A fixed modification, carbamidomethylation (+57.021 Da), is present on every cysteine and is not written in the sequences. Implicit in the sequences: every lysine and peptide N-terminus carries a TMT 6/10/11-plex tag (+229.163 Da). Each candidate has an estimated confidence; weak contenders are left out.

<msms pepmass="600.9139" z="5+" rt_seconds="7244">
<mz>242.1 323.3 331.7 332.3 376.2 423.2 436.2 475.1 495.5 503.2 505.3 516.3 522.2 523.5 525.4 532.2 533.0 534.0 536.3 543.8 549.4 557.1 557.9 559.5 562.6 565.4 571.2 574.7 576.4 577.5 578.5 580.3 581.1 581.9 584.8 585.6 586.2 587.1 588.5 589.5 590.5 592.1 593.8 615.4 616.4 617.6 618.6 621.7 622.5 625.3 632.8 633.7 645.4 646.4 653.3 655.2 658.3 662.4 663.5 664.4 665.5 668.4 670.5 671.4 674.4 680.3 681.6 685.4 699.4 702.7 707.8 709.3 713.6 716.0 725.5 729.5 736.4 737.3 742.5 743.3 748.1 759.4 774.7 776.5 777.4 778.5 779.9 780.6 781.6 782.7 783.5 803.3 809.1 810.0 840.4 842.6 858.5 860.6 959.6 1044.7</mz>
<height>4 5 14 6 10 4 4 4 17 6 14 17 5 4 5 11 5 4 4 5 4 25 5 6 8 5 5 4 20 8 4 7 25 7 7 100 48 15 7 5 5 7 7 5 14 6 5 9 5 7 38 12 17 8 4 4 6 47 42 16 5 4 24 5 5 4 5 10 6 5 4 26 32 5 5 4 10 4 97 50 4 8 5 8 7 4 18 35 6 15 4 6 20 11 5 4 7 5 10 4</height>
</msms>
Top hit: GAFASLSELHCDKLHVDPENFR [99%]
Theoretical neutral mass: 2999.5329 Da
Error: +0.1 ppm
Share of listed intensity explained: 21%
From protein: Hemoglobin fetal subunit beta (P02081)
Position in protein: 82-103
Stretches of unproven order: G1-F3, S5-L6, H10-H15, V16-D17, N20-R22
Ions assigned:
mz,ion
436.2,y3+
505.3,b3+
565.4,y4+
576.4,b4+
577.5,b4+ isotope
632.8,y13+++
645.4,b5-H2O+ or y5-NH3+
662.4,y5+
670.5,y14+++
709.3,b15+++
713.6,y15+++
759.4,b12++ or y6-H2O+
776.5,b6+

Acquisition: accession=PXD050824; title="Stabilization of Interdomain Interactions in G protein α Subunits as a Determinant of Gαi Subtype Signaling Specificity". The sample derives from Homo sapiens. Digestion protease: trypsin. MS2 spectra: CID, acquired on Orbitrap Fusion. Fragments were measured at unit resolution, so match them within 0.5 m/z.